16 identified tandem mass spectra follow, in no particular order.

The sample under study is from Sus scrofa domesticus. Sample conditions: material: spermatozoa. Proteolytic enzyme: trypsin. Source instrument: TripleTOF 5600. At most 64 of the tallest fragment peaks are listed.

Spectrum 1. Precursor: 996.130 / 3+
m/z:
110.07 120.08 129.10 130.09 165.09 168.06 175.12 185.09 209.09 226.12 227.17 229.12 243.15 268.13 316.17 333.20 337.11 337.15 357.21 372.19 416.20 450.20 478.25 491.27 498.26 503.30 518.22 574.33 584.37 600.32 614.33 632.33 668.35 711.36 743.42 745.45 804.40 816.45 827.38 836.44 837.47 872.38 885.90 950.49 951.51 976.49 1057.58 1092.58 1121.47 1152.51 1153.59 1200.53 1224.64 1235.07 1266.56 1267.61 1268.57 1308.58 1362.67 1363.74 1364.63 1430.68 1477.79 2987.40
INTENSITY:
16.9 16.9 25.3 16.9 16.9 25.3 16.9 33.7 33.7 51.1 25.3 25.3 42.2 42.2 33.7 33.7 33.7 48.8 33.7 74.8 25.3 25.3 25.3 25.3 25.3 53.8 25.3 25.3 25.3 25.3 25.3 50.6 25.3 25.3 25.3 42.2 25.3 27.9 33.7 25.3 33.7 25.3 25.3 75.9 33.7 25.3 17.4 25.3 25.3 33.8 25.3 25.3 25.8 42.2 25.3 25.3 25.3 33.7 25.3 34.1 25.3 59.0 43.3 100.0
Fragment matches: y(7) = 950.49, b(3) = 372.19, y(4) = 503.30, b(2)-NH3 = 226.12, b(5) = 632.33, b(2) = 243.15, y(2) = 333.20, y(13)++ = 827.38, b(7) = 816.45, y(1)-H2O = 129.10, y(5)-NH3 = 600.32, b(5)-H2O = 614.33, b(8) = 976.49, y(18)++ = 1121.47, immonium H = 110.07, immonium F = 120.08
What it could be:
- NKEFLIAC(+57.02)IEDHSYNSDFWNGLWK: 90%

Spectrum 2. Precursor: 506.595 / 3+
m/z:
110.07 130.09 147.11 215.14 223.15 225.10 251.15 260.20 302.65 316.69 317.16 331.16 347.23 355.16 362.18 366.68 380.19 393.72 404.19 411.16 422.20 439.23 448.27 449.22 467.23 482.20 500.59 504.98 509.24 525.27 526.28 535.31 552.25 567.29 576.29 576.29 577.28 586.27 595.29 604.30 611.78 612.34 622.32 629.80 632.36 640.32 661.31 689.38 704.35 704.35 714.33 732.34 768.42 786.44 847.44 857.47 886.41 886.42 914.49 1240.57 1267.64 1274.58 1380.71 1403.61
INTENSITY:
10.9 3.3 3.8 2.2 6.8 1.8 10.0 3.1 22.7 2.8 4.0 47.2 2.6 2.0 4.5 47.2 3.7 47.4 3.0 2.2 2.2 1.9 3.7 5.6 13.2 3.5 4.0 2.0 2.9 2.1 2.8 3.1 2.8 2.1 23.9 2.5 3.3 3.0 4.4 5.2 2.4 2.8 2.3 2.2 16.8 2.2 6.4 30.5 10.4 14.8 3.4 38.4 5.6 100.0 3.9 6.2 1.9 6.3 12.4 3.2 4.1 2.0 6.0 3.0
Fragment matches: y(8) = 786.44, y(8)++ = 393.72, b(6)++ = 331.16, b(7)++ = 366.68, b(7) = 732.34, y(7) = 689.38, b(5)++ = 302.65, y(6) = 632.36, a(7) = 704.35, b(4) = 467.23, y(10) = 914.49, immonium H = 110.07, b(2) = 251.15, a(2) = 223.15, b(6) = 661.31, b(9) = 886.42, y(9) = 857.47, y(14) = 1380.71, y(8)-H2O = 768.42, b(4)-H2O = 449.22, b(3)-H2O = 362.18, y(13) = 1267.64, parent-H2O+++ = 500.59, y(1) = 147.11, b(3) = 380.19, y(4) = 448.27, b(7)-H2O = 714.33, y(1)-NH3 = 130.09, b(12)-H2O++ = 577.28, b(13)-H2O = 1240.57, y(2) = 260.20, y(5) = 535.31, b(12)++ = 586.27, y(11)++ = 526.28, y(6)++ = 316.69, y(3) = 347.23, b(13)++ = 629.80, a(4) = 439.23, int(SH) = 225.10
What it could be:
- HLESHGAPGPSTSLK: 99%

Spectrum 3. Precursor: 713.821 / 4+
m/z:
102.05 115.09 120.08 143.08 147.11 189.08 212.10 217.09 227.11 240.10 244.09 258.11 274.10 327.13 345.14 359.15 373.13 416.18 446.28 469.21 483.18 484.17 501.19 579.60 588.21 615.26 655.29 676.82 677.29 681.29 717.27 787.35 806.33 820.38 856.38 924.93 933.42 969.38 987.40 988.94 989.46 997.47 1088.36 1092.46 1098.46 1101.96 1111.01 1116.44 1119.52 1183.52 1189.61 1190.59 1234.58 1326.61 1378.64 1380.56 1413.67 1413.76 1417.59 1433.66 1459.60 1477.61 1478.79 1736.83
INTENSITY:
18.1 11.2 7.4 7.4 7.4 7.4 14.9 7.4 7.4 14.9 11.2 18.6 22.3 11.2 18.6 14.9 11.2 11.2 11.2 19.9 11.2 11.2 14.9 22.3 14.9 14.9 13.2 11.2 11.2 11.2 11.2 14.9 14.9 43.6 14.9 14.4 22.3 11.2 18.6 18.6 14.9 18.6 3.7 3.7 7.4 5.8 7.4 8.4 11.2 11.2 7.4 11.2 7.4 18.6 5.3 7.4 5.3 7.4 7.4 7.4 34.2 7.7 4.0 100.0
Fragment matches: y(14) = 1736.83, y(13)++ = 820.38, y(14)+++ = 579.60, y(15)++ = 933.42, b(6)-H2O = 469.21, int(ASEG) = 345.14, b(10) = 987.40, y(16)-NH3++ = 988.94, y(16)++ = 997.47, b(3)-H2O = 212.10, b(4) = 359.15, int(QDEQ) = 501.19, y(15)-NH3++ = 924.93, a(2) = 115.09, int(QD) = 244.09, int(QDE) = 373.13, b(5) = 416.18, y(3) = 446.28, int(ESHE) = 483.18, int(PPESHE) = 677.29, b(10)-H2O = 969.38, y(18)++ = 1119.52, y(19)++ = 1183.52, b(11) = 1116.44, b(2) = 143.08, y(1) = 147.11, y(11) = 1413.67
What it could be:
- AASEGAQDEQEPPESHEEKNENWIK: 99%

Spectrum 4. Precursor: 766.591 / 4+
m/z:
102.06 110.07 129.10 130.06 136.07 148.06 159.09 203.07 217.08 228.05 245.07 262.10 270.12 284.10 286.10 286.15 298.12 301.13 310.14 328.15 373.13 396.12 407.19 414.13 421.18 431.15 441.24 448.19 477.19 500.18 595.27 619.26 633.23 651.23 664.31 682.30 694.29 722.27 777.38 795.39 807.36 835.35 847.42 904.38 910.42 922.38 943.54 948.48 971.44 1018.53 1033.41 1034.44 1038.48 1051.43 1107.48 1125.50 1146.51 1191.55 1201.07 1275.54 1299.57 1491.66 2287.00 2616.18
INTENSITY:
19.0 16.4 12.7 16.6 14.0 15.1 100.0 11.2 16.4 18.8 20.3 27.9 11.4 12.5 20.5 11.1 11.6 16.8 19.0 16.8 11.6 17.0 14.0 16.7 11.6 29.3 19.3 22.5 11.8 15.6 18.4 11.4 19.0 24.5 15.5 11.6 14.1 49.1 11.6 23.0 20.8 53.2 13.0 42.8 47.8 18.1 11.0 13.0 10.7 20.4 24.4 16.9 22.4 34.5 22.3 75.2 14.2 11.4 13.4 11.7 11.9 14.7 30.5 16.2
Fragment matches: immonium W = 159.09, b(10) = 1125.50, b(8) = 910.42, b(21) = 2287.00, y(3)-NH3 = 431.15, y(2) = 262.10, b(7) = 795.39, y(3) = 448.19, b(9) = 1038.48, b(10)-H2O = 1107.48, y(2)-NH3 = 245.07, int(PTEI) = 441.24, immonium E = 102.06, b(5) = 595.27, int(WN) = 301.13, int(PTE) = 328.15, immonium H = 110.07, int(SE) = 217.08, b(24) = 2616.18, y(1) = 148.06, immonium Y = 136.07, b(3) = 407.19, b(24)-H2O++ = 1299.57, b(4)-NH3 = 477.19, int(PGHE) = 421.18, b(6) = 682.30, b(7)-H2O = 777.38, b(22)-H2O++ = 1191.55, int(DS) = 203.07
What it could be:
- YKDSTSLDQSPTEIPGHEDDALSEWNE: 90%

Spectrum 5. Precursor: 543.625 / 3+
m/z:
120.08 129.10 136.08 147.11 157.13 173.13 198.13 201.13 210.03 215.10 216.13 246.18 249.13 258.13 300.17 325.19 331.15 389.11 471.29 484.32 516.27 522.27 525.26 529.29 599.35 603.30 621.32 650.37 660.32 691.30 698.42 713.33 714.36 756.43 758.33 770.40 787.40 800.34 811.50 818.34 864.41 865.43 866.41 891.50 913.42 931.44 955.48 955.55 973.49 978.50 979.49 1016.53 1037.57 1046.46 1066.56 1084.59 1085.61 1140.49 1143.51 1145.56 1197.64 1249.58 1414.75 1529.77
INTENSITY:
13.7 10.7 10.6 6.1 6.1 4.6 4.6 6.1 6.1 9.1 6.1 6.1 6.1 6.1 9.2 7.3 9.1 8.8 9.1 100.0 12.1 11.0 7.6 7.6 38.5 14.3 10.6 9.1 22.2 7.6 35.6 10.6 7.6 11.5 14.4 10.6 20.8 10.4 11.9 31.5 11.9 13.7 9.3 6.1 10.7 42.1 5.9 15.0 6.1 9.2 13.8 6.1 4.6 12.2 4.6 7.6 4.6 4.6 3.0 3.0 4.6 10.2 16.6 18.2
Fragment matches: y(4) = 484.32, b(9) = 931.44, y(5) = 599.35, y(6) = 698.42, b(8) = 818.34, y(14) = 1529.77, y(13) = 1414.75, y(9) = 955.55, y(7) = 811.50, b(9)-H2O = 913.42, b(8)-H2O = 800.34, y(12)++ = 650.37, b(2) = 215.10, y(10) = 1084.59, int(SK) = 216.13
What it could be:
- VDDSKEGSIVDPLVR: 90%

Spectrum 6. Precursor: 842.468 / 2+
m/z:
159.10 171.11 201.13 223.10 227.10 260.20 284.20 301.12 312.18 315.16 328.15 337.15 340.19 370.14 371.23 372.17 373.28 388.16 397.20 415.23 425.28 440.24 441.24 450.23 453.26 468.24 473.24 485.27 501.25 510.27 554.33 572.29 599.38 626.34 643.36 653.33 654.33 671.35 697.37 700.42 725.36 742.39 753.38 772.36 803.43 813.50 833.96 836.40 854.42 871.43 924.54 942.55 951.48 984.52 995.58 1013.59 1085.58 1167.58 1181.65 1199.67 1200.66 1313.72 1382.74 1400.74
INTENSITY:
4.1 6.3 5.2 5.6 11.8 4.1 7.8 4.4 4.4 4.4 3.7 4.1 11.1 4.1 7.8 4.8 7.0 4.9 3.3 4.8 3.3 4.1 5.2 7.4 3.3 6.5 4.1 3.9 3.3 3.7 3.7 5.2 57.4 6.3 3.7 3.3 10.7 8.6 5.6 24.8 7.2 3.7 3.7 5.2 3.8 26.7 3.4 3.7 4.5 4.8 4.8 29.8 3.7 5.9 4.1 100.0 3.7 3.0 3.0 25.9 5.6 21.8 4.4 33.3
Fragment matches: y(9) = 1013.59, y(5) = 599.38, y(12) = 1400.74, y(8) = 942.55, y(7) = 813.50, y(10) = 1199.67, y(6) = 700.42, y(11) = 1313.72, int(PE) = 227.10, int(PEL) = 340.19, b(6)-NH3 = 654.33, b(6) = 671.35, b(3) = 284.20, b(4) = 371.23, b(7)-NH3 = 725.36, y(3) = 373.28, b(5)-NH3 = 468.24, b(2) = 171.11, b(9) = 984.52, int(LS) = 201.13, int(ELTP) = 441.24, int(NWA) = 372.17, b(8) = 871.43, y(8)-H2O = 924.54, b(8)-NH3 = 854.42, int(LSN) = 315.16, y(12)-H2O = 1382.74, y(9)-H2O = 995.58, y(2) = 260.20, b(5) = 485.27, b(7) = 742.39, int(TPE) = 328.15, a(6) = 643.36, b(10) = 1085.58, parent-NH3++ = 833.96, b(6)-H2O = 653.33, y(10)-H2O = 1181.65
What it could be:
- VALSNWAELTPELLK: 99%

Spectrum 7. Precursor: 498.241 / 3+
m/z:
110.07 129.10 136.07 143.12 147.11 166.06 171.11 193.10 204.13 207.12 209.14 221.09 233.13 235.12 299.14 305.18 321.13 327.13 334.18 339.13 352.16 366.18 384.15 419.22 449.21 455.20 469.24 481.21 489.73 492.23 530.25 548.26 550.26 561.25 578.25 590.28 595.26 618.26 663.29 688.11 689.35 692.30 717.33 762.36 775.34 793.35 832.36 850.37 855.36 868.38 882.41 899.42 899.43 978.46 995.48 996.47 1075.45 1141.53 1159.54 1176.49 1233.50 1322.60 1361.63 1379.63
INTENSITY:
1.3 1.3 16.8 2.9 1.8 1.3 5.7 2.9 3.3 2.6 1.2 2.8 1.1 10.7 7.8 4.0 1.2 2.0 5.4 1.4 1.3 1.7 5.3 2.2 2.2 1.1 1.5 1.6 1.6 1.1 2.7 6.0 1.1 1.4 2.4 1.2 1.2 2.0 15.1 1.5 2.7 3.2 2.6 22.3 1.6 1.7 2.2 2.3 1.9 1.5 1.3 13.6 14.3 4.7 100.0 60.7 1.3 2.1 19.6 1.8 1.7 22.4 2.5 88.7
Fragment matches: y(12) = 1379.63, y(9) = 996.47, y(11) = 1322.60, y(7) = 762.36, y(10) = 1159.54, immonium Y = 136.07, y(6) = 663.29, y(8) = 899.42, int(PH) = 235.12, y(5) = 548.26, b(2) = 171.11, b(3) = 334.18, int(GYY) = 384.15, y(9)-H2O = 978.46, y(3) = 305.18, y(2) = 204.13, int(PHVDEN) = 692.30, int(GY-CO) = 193.10, a(2) = 143.12, int(GY) = 221.09, y(5)-H2O = 530.25, y(12)-H2O = 1361.63, int(PHVDE) = 578.25, int(PHVD) = 449.21, y(4) = 419.22, y(10)-H2O = 1141.53, y(1) = 147.11, b(6)++ = 366.18, int(GYYP) = 481.21, y(9)-H2O++ = 489.73, int(YYPH) = 561.25, y(1)-H2O = 129.10, y(8)-NH3 = 882.41, immonium H = 110.07, int(HVD) = 352.16, parent-H2O+++ = 492.23
What it could be:
- LGYYPHVDENTGK: 99%

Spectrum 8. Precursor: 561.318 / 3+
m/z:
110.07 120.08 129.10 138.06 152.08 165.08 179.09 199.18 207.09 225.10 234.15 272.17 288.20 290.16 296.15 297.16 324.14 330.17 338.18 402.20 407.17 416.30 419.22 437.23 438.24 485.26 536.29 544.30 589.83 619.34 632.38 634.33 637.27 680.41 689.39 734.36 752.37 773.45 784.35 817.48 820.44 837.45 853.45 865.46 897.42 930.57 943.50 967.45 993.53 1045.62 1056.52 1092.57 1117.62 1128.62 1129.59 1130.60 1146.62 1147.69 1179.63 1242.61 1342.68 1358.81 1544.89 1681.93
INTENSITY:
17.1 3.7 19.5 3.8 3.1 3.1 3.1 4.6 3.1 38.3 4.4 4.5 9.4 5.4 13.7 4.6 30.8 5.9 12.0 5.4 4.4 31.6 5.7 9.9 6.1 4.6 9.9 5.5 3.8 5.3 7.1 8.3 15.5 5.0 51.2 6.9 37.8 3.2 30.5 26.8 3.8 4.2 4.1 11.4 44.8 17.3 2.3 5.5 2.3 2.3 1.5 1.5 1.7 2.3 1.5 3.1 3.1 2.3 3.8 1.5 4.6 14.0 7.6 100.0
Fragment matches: parent = 1681.93, y(6) = 689.39, b(6) = 752.37, y(3) = 416.30, b(2) = 324.14, y(7) = 817.48, y(1)-H2O = 129.10, y(8) = 930.57, immonium H = 110.07, y(12) = 1358.81, a(2) = 296.15, b(7) = 865.46, b(3) = 437.23, b(4) = 536.29, y(13) = 1544.89, y(5) = 632.38, b(6)-H2O = 734.36, b(3)-H2O = 419.22, b(5)-H2O = 619.34, y(10) = 1146.62, b(8) = 993.53, y(9) = 1045.62, y(10)-H2O = 1128.62
What it could be:
- HWLVTDIKGTDIRK: 99%

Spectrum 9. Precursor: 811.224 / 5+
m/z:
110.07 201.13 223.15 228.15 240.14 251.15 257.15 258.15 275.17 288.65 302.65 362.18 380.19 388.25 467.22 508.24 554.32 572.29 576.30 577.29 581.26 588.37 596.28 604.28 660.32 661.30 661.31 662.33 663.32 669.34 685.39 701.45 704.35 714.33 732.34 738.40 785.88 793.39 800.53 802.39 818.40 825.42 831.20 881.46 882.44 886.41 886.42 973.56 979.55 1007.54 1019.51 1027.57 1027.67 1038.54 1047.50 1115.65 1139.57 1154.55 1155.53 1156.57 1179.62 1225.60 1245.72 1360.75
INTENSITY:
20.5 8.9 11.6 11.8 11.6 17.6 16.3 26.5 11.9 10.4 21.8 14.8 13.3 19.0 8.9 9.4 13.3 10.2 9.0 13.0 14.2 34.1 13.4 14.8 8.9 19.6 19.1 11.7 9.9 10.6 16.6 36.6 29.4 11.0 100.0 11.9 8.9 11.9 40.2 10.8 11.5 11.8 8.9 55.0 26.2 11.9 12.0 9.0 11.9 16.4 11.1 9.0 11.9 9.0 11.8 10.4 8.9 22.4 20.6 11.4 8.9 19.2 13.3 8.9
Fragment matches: b(7) = 732.34, y(7) = 800.53, y(6) = 701.45, y(5) = 588.37, a(7) = 704.35, y(2)-NH3 = 258.15, b(5)++ = 302.65, immonium H = 110.07, b(6) = 661.30, y(3) = 388.25, b(2) = 251.15, b(3)-H2O = 362.18, b(5) = 604.28, b(3) = 380.19, y(11) = 1245.72, y(2) = 275.17, b(9) = 886.41, y(9) = 1027.67, a(2) = 223.15, b(7)-H2O = 714.33, b(4) = 467.22, y(12) = 1360.75
What it could be:
- HLESHGAPGPSTSLKENQHLDSQKLDMSNIVLSLIQK: 90%

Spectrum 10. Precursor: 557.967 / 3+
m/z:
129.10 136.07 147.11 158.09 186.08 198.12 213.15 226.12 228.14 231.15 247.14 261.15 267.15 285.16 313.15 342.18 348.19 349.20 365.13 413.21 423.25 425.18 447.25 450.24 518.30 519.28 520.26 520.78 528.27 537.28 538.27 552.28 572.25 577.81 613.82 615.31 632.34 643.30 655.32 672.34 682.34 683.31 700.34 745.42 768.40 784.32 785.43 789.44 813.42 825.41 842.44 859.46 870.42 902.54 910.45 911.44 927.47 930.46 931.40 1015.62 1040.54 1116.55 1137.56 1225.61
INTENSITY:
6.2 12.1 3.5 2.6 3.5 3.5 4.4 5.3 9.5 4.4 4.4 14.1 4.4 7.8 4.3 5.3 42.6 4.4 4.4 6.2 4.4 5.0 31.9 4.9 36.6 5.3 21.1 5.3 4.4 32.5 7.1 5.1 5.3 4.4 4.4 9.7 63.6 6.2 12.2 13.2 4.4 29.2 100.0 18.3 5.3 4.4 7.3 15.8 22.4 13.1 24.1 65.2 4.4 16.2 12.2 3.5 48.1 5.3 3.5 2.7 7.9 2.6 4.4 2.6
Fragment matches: b(5) = 700.34, y(8) = 859.46, y(6) = 632.34, b(7) = 927.47, y(3) = 348.19, y(5) = 518.30, b(4) = 537.28, y(4) = 447.25, b(5)-NH3 = 683.31, y(8)-NH3 = 842.44, b(6) = 813.42, b(4)-NH3 = 520.26, y(7) = 745.42, y(2) = 261.15, b(7)-NH3 = 910.45, y(6)-NH3 = 615.31, int(IN) = 228.14, b(8) = 1040.54, a(6) = 785.43, int(NLNA) = 413.21, y(1)-H2O = 129.10, int(FFNY) = 572.25, b(8)++ = 520.78, int(NLN) = 342.18, parent-NH3+++ = 552.28, b(9)-NH3 = 1137.56, b(9)++ = 577.81, b(5)-H2O = 682.34, y(1) = 147.11
What it could be:
- KFFNYINLNAVSNK: 99%

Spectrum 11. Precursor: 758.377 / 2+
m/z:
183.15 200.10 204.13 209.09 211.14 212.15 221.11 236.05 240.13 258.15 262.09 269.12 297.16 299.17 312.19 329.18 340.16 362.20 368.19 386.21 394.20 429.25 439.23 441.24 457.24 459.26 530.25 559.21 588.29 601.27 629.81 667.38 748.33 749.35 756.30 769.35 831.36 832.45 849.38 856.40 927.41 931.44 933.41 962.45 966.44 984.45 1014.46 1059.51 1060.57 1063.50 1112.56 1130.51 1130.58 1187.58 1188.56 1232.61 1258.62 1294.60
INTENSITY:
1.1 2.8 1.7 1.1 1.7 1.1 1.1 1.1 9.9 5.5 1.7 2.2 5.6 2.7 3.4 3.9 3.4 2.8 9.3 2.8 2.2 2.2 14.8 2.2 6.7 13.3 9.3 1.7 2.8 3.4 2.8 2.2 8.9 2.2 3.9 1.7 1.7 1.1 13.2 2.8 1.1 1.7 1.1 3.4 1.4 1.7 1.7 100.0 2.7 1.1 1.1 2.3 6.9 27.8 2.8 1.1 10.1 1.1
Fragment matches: y(10) = 1059.51, y(12) = 1187.58, b(6)-H2O = 439.23, y(5) = 459.26, y(8) = 849.38, y(13) = 1258.62, b(3)-H2O = 240.13, b(5)-H2O = 368.19, y(10)++ = 530.25, y(7) = 748.33, b(6) = 457.24, int(AGAP) = 297.16, b(3) = 258.15, b(4) = 329.18, int(PLT) = 312.19, y(9) = 962.45, int(AGA) = 200.10, y(4) = 362.20, b(5) = 386.21, y(13)++ = 629.81, int(VAGA) = 299.17, y(5)-H2O = 441.24, b(8) = 667.38, y(2) = 204.13, int(TC(+57.02)) = 262.09, y(8)-H2O = 831.36, y(11)-H2O = 1112.56, b(14)-H2O = 1294.60
What it could be:
- ASVAGAPLTC(+57.02)EPASGK: 99%

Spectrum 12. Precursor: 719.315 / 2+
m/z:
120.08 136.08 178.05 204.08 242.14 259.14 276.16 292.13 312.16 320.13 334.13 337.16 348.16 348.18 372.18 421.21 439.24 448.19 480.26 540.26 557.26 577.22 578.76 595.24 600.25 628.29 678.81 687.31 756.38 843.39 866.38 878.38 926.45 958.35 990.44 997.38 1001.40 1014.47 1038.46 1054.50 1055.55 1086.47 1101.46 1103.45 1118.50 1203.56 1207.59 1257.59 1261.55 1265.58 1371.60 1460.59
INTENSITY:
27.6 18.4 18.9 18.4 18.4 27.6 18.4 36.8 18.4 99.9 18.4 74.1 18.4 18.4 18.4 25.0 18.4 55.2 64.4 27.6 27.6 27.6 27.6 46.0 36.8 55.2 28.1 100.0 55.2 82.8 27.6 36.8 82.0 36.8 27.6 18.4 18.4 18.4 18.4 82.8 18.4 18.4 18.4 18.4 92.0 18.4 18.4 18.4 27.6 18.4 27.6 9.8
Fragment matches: b(3) = 320.13, y(9) = 1118.50, y(7) = 843.39, y(9)-CH4SO = 1054.50, y(8)-CH4SO = 926.45, int(AHQ) = 337.16, y(4) = 480.26, b(4) = 448.19, y(10)++ = 628.29, y(6) = 756.38, b(5) = 595.24, immonium F = 120.08, y(2)-NH3 = 259.14, b(5)-H2O = 577.22, y(8) = 990.44, y(2) = 276.16, b(9)-H2O = 997.38, y(9)-NH3 = 1101.46
What it could be:
- (-17.03)-QAHQM(+15.99)SFEGFTR: 99%

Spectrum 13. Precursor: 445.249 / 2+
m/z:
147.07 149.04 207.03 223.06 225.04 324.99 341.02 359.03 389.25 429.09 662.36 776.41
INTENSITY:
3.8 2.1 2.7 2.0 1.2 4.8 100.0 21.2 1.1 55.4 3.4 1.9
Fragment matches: y(5) = 662.36, y(6) = 776.41, y(3) = 389.25
What it could be:
- LNSWITR: 90%

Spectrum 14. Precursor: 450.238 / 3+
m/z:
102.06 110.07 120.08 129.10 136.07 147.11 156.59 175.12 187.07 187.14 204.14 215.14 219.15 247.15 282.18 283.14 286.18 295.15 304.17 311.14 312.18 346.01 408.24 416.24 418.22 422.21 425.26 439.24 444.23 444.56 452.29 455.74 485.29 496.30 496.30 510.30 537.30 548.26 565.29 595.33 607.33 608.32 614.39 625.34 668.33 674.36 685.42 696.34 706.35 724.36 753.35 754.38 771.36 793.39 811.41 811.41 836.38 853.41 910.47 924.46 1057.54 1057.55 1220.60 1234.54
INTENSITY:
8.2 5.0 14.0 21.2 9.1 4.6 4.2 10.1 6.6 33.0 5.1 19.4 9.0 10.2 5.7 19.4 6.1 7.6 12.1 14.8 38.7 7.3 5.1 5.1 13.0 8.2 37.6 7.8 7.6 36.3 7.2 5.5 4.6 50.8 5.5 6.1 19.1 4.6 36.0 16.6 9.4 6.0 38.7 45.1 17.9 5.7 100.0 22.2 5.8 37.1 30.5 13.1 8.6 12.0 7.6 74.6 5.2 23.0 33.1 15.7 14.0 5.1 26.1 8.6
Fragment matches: y(4) = 496.30, y(5) = 625.34, y(2) = 312.18, y(3) = 425.26, b(6) = 724.36, parent-NH3+++ = 444.56, y(8) = 910.47, y(10) = 1220.60, b(7) = 853.41, int(YF-CO) = 283.14, b(5) = 595.33, b(8) = 924.46, int(YF) = 311.14, immonium F = 120.08, y(9) = 1057.54, y(6) = 754.38, y(5)-H2O++ = 304.17, y(7)-H2O = 793.39, y(1) = 175.12, y(5)-H2O = 607.33, immonium Y = 136.07, immonium E = 102.06, b(3)-NH3 = 422.21, b(3) = 439.24, y(2)-NH3 = 295.15, parent-H2O+++ = 444.23, y(7) = 811.41, int(GE) = 187.07, y(5)-NH3 = 608.32, b(6)-H2O = 706.35, y(8)++ = 455.74, b(7)-NH3 = 836.38, y(3)-NH3 = 408.24, immonium H = 110.07, y(2)++ = 156.59
What it could be:
- KYFVGEEALHR: 99%

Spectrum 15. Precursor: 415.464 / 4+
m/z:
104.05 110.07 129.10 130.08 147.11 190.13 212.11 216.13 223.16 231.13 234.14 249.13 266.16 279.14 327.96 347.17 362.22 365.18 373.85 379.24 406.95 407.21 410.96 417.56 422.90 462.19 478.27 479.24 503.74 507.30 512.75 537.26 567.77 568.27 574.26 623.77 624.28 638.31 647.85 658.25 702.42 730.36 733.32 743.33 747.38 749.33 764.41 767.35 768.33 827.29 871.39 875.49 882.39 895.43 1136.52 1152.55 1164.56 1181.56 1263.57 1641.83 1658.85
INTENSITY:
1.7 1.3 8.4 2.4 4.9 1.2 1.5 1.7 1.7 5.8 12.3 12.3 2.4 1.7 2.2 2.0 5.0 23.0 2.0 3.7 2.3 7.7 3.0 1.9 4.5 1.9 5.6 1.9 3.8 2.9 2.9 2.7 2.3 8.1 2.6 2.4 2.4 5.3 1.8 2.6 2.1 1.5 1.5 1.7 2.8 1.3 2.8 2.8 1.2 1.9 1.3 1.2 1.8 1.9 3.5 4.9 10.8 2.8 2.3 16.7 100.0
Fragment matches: y(3) = 365.18, b(2)-NH3 = 249.13, y(2) = 234.14, b(9)-NH3 = 1164.56, y(1)-H2O = 129.10, y(4)-NH3++ = 231.13, y(4) = 478.27, y(5) = 638.31, b(3)-NH3 = 362.22, y(1) = 147.11, y(9) = 1152.55, y(8)-H2O++ = 503.74, b(3) = 379.24, parent-H2O++++ = 410.96, b(4) = 507.30, y(8)++ = 512.75, b(6) = 764.41, b(6)-NH3 = 747.38, y(6) = 767.35, b(9) = 1181.56, b(2) = 266.16, y(10)-NH3 = 1263.57, y(9)-H2O++ = 567.77, y(3)-H2O = 347.17, y(7) = 895.43, immonium M = 104.05, y(2)-H2O = 216.13, y(6)-H2O = 749.33, immonium H = 110.07, b(3)++ = 190.13
What it could be:
- KHLQQEKEC(+57.02)LMSK: 99%

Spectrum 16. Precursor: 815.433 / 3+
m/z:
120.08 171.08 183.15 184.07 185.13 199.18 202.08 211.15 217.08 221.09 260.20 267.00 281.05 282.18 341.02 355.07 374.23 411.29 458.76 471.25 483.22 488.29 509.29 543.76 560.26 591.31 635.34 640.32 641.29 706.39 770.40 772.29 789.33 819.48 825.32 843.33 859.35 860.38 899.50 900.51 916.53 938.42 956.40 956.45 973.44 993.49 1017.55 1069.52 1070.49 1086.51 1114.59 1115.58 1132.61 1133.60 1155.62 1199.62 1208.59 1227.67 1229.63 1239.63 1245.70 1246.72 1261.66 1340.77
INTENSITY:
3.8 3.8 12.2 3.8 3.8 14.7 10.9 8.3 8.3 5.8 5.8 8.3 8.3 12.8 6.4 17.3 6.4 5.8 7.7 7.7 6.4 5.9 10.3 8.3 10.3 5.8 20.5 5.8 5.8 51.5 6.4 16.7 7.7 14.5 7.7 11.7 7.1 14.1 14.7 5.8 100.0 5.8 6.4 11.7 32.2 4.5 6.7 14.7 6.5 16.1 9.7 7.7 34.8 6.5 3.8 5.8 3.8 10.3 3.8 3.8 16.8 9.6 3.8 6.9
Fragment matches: y(8) = 916.53, y(6) = 706.39, y(10) = 1132.61, b(9) = 973.44, y(5) = 635.34, y(11) = 1245.70, b(7)-NH3 = 772.29, b(10) = 1086.51, y(8)-NH3 = 899.50, y(7) = 819.48, b(8)-NH3 = 843.33, b(2) = 202.08, y(9)++ = 509.29, y(11)-H2O = 1227.67, y(10)-H2O = 1114.59, int(PI) = 211.15, y(8)++ = 458.76, y(4)-NH3 = 471.25, b(7) = 789.33, y(10)-NH3 = 1115.58, y(12)-H2O = 1340.77, b(9)-NH3 = 956.40, y(4) = 488.29, b(11) = 1199.62, y(2) = 260.20, immonium F = 120.08
What it could be:
- SNMNNDIALLLLDTPIAFNNLK: 99%